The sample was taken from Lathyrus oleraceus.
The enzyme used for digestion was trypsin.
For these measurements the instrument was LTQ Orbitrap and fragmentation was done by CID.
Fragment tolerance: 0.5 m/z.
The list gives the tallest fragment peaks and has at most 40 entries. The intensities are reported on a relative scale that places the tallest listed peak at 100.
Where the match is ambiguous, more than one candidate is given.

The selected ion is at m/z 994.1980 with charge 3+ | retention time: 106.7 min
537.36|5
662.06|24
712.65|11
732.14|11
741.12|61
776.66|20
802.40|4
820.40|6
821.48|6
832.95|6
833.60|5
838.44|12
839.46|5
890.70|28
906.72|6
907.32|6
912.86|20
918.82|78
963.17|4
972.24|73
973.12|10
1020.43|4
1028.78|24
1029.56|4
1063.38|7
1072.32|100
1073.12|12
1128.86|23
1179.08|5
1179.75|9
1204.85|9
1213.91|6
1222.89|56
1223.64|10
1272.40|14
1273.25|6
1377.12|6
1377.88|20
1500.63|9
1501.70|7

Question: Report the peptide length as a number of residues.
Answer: A total of 29 residues.

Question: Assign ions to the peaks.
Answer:
662.06	y13²⁺
712.65	y14²⁺
741.12	y15²⁺
776.66	y16²⁺
832.95	y17²⁺
890.70	y18²⁺
972.24	y19²⁺
1028.78	y20²⁺
1072.32	y21²⁺
1128.86	y22²⁺
1179.08	y23²⁺
1222.89	y24²⁺
1272.40	y25²⁺
1377.12	y27²⁺
918.82	y27³⁺
537.36	b5
838.44	b8
1500.63	b14
732.14	y15-H2O²⁺
963.17	y19-H2O²⁺
820.40	b8-H2O
839.46	b8 M+1
1501.70	b14 M+1

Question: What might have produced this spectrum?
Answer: LNPLVSTLSLYDIAGTPGVAADVSHINSR
Match probability: 99%

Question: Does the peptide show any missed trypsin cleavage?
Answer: No site was missed.

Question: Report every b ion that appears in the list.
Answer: b5, b8 and b14.

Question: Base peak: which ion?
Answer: m/z 1072.32 = y21²⁺; the last 21 residues (SLYDIAGTPGVAADVSHINSR), charge 2+.

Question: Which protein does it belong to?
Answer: Malate dehydrogenase (KIW84_044187, A0A9D5AQ33, Pisum sativum), residues 88 to 116.